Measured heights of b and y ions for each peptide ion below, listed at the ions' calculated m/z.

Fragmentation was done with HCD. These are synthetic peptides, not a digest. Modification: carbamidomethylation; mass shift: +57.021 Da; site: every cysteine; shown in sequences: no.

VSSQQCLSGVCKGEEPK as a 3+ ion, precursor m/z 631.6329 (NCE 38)
147.113 ... 137 y1
187.108 ... 289 b2
244.166 ... 999 y2
373.208 ... 36 y3
424.203 ... 55 y7(2+)
502.247 ... 111 y9(2+)
502.251 ... 111 y4
530.257 ... 11 b5
545.763 ... 251 y10(2+)
559.272 ... 354 y5
602.306 ... 96 y11(2+)
682.321 ... 142 y12(2+)
687.367 ... 212 y6
690.288 ... 9 b6
746.350 ... 54 y13(2+)
847.398 ... 526 y7
853.895 ... 19 y15(2+)
897.411 ... 34 y16(2+)
946.466 ... 80 y8
1003.488 ... 280 y9
1090.520 ... 501 y10
1203.604 ... 168 y11
1363.634 ... 122 y12
1491.693 ... 15 y13

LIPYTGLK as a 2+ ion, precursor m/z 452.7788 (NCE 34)
147.113 ... 677 y1
227.175 ... 221 b2
260.197 ... 358 y2
317.218 ... 170 y3
339.695 ... 657 y6(2+)
418.266 ... 426 y4
581.329 ... 257 y5
678.382 ... 999 y6

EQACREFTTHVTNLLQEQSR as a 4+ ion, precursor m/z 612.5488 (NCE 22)
175.119 ... 16 y1
258.108 ... 36 b2
260.130 ... 12 y4(2+)
262.151 ... 37 y2
324.159 ... 127 y5(2+)
380.701 ... 60 y6(2+)
390.210 ... 100 y3
519.252 ... 341 y4
525.572 ... 61 b13(3+)
563.267 ... 93 b14(3+)
600.961 ... 85 b15(3+)
601.639 ... 28 y15(3+)
630.775 ... 10 b10(2+)
643.648 ... 16 b16(3+)
647.311 ... 999 y5
680.309 ... 13 b11(2+)
686.662 ... 17 b17(3+)
729.348 ... 15 b18(3+)
730.696 ... 68 y18(3+)
730.833 ... 31 b12(2+)
760.395 ... 78 y6
773.382 ... 17 y19(3+)
787.854 ... 288 b13(2+)
844.396 ... 790 b14(2+)
900.939 ... 175 b15(2+)
964.968 ... 29 b16(2+)

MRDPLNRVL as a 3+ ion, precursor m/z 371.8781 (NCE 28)
132.102 ... 47 y1
202.092 ... 88 b3(2+)
231.170 ... 10 y2
250.618 ... 22 b4(2+)
288.149 ... 37 b2
307.160 ... 5 b5(2+)
356.229 ... 5 y6(2+)
387.271 ... 55 y3
403.176 ... 437 b3
442.232 ... 91 b7(2+)
491.793 ... 44 y8(2+)
500.229 ... 403 b4
501.314 ... 999 y4
613.313 ... 26 b5
614.398 ... 46 y5
711.451 ... 15 y6

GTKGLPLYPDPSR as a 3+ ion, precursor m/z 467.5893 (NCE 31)
159.076 ... 5 b2
175.119 ... 75 y1
180.106 ... 11 y3(2+)
262.151 ... 10 y2
277.668 ... 124 b6(2+)
286.145 ... 316 y5(2+)
287.171 ... 5 b3
334.211 ... 9 b7(2+)
344.193 ... 15 b4
359.204 ... 999 y3
367.677 ... 29 y6(2+)
415.742 ... 5 b8(2+)
457.277 ... 128 b5
474.231 ... 100 y4
554.330 ... 59 b6
571.283 ... 618 y5
613.824 ... 3 b12(2+)
667.414 ... 374 b7
734.347 ... 59 y6
830.477 ... 50 b8
847.431 ... 5 y7

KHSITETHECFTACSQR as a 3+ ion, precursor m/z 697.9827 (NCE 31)
175.119 ... 52 y1
266.161 ... 153 b2
303.178 ... 13 y2
353.193 ... 13 b3
390.210 ... 51 y3
466.277 ... 14 b4
467.741 ... 54 b8(2+)
532.262 ... 97 b9(2+)
550.240 ... 107 y4
612.277 ... 59 b10(2+)
621.277 ... 134 y5
648.266 ... 139 y10(2+)
685.812 ... 18 b11(2+)
696.367 ... 28 b6
698.790 ... 266 y11(2+)
722.325 ... 216 y6
763.312 ... 37 y12(2+)
771.854 ... 13 b13(2+)
797.415 ... 30 b7
813.835 ... 193 y13(2+)
869.393 ... 185 y7
870.377 ... 243 y14(2+)
913.893 ... 999 y15(2+)
934.474 ... 27 b8
982.423 ... 351 y16(2+)
1029.424 ... 307 y8
1158.467 ... 199 y9
1295.526 ... 62 y10
1396.573 ... 14 y11